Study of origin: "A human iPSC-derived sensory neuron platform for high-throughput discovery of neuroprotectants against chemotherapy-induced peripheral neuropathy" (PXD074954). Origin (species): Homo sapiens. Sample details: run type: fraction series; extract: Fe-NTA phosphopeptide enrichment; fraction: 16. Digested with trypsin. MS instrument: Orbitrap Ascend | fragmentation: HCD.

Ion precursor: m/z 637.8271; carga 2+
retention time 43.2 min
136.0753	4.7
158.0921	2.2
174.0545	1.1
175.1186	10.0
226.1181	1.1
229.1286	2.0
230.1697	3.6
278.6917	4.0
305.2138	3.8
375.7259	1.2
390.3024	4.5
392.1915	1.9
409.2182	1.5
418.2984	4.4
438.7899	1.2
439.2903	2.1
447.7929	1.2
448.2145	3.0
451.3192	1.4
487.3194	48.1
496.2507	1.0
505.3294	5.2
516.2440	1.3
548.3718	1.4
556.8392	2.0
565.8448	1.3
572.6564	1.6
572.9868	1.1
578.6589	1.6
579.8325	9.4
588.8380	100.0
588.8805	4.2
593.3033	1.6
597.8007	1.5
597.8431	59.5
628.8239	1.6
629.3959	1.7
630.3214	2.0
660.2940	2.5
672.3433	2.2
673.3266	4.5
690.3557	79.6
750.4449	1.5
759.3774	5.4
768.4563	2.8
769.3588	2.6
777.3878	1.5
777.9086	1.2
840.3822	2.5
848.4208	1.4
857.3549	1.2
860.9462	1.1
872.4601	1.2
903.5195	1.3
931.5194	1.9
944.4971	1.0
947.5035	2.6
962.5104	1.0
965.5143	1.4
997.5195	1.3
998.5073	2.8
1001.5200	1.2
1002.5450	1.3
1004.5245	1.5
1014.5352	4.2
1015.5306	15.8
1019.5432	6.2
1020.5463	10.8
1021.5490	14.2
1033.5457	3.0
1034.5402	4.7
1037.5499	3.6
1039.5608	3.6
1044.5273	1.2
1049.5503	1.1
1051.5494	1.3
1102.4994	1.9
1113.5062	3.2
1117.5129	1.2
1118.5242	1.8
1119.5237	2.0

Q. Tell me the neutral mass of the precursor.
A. It is 1273.640 Da, since (m/z − 1.00728) × 2 gives that value.

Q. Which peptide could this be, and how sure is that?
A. (tmtpro)-IS(ph)PPSYAR
Reliability: firm
Not ruled out: none in contention

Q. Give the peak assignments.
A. imm Y 136.08; y1-NH3+ 158.09; y1+ 175.12; y2-NH3+ 229.13; intact tag 305.21; a1+ 390.30; y3-NH3+ 392.19; y3+ 409.22; b1+ 418.30; b2-H3PO4+ 487.32; y4+ 496.25; internal PPSYA 516.24; parent-H3PO4++ 588.84; y5+ 593.30; parent-H2O++ 628.82; y6-H2O+ 672.34; y6-NH3+ 673.33; y6+ 690.36; y7-H3PO4+ 759.38; b5-H3PO4+ 768.46; b5-H2O+ 848.42; y7+ 857.35; b6-H3PO4+ 931.52

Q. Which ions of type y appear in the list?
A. y1, y3, y4, y5, y6 and y7.

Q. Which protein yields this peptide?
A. CLK4-associating serine/arginine rich protein (CLASRP, Q8N2M8), residues 284 to 291.

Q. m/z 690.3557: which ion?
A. The peak at m/z 690.3557 comes from y6+, that is, the last 6 residues (PPSYAR), charge 1+.

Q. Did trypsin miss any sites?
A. Zero missed sites.